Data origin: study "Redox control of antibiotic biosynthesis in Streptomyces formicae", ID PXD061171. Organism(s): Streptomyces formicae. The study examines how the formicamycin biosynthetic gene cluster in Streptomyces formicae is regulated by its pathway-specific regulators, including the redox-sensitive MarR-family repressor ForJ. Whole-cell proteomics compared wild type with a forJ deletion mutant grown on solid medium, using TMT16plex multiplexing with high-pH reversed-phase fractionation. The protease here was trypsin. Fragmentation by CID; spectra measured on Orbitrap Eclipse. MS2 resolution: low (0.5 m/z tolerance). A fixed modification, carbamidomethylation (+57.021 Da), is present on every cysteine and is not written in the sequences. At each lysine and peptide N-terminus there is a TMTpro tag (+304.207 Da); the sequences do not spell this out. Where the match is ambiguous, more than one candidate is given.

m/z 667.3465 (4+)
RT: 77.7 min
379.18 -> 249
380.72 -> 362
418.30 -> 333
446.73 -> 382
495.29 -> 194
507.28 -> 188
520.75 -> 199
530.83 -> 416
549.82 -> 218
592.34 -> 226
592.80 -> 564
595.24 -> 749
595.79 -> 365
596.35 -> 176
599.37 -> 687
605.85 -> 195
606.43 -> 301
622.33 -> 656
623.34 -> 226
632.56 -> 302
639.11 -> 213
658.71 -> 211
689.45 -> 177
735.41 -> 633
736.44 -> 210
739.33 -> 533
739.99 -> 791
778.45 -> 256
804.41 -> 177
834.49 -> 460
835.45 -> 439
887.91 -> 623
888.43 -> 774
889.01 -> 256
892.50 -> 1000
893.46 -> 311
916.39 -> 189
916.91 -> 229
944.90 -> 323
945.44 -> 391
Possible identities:
1) ETATAGGPAEGTPSTSLVLDQFGR (90%)
Elemental formula: C108[13C]7H185N29[15N]2O41
Theoretical neutral mass: 2665.3520 Da
Intensity explained: 46%
Protein match: ATP-dependent Clp protease, ATP-binding subunit ClpC (KY5_4488, A0A291QDC0)
Position in protein: 149-172
Observed mass: 2665.357 Da
Identified fragments:
  892.50 b7
  888.43 y17²⁺
  622.33 y5
  735.41 y6
  739.33 y14²⁺
  834.49 y7
  945.44 y19²⁺
  893.46 b7 M+1
  606.43 b3
  778.45 b5
  379.18 y3
  623.34 y5 M+1
  736.44 y6 M+1
  495.29 b8²⁺
  916.39 y18²⁺
  507.28 y4
  804.41 y15²⁺
  689.45 b4-H2O